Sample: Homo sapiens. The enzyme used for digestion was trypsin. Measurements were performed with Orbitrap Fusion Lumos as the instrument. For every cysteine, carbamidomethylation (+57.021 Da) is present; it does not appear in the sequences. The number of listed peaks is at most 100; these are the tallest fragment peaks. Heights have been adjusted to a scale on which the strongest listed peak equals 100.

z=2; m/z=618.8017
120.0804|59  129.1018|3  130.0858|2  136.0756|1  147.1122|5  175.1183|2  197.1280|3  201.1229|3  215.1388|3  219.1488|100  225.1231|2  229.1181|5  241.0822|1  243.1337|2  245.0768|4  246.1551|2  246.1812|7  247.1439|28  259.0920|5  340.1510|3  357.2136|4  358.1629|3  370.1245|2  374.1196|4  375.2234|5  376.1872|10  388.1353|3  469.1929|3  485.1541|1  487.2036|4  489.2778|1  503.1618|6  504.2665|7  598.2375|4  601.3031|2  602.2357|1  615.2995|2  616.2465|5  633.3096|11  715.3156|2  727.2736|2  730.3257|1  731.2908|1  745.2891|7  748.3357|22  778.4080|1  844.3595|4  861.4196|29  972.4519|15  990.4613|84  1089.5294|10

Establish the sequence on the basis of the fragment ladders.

The uncharged mass of the precursor at m/z 618.8017 (2+) is 1235.589 Da.

y series, read from the C-terminus, starting from water plus a proton (19.018):
y1 147.1122: +128.0944 = K
y2 246.1812: +99.0690 = V
y3 375.2234: +129.0422 = E
y4 504.2665: +129.0431 = E
y5 633.3096: +129.0431 = E
y6 748.3357: +115.0261 = D
y7 861.4196: +113.0839 = L/I
y8 990.4613: +129.0417 = E
y9 1089.5294: +99.0681 = V
Last y -> MH+ (whole peptide): 147.07 = F

b series, reading in from the N-terminus, initial value a proton (1.007):
b2 247.1439: +246.1366 = tentatively F + V, order unknown
b3 376.1872: +129.0433 = E

The spectrum is assigned to FVELDEEEVK, calculated mass 1235.592 Da. These steps cannot tell L from I.

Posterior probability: 0.99
Fragment ions:
mz,ion
219.15,a2+
990.46,y8+
120.08,immonium F
861.42,y7+
247.14,b2+
748.34,y6+
972.45,y8-H2O+
633.31,y5+
376.19,b3+
1089.53,y9+
504.27,y4+
246.18,y2+
503.16,internal DEEE
375.22,y3+
147.11,y1+
229.12,internal VE
259.09,internal EE
357.21,y3-H2O+
374.12,internal DEE
245.08,internal DE
487.20,internal ELDE
340.15,internal ELD-H2O
129.10,y1-H2O+
358.16,internal ELD
388.14,internal EEE
215.14,internal EL-CO
201.12,internal VE-CO
615.30,y5-H2O+
130.09,y1-NH3+
243.13,internal EL
370.12,internal EEE-H2O
225.12,internal EL-H2O
730.33,y6-H2O+
241.08,internal EE-H2O